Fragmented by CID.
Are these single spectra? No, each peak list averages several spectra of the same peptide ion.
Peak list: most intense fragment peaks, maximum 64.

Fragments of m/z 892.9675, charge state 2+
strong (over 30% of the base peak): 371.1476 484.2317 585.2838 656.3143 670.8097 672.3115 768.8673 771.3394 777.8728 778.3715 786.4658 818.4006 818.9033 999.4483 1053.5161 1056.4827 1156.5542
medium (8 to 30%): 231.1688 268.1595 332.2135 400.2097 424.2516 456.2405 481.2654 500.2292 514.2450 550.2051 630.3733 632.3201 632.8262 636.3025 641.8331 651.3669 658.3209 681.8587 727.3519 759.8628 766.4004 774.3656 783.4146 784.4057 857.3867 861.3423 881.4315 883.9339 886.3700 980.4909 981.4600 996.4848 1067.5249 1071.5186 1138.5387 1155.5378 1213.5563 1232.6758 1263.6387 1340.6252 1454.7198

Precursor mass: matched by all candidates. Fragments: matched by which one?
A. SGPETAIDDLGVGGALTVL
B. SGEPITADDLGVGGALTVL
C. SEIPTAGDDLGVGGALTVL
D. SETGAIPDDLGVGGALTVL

SGEPITADDLGVGGALTVL, choice B.

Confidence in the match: 99%
Annotation: y2 231.17, y3 332.21, b4 371.15, a5 456.24, b5 484.23, b6 585.28, y7 630.37, b7 656.31, b8 771.34, y9 786.47, prec-H2O++ 883.93, b9 886.37, b10-H2O 981.46, b10 999.45, b11 1056.48, b12 1155.54, b12 isotope 1156.55, b15 1340.63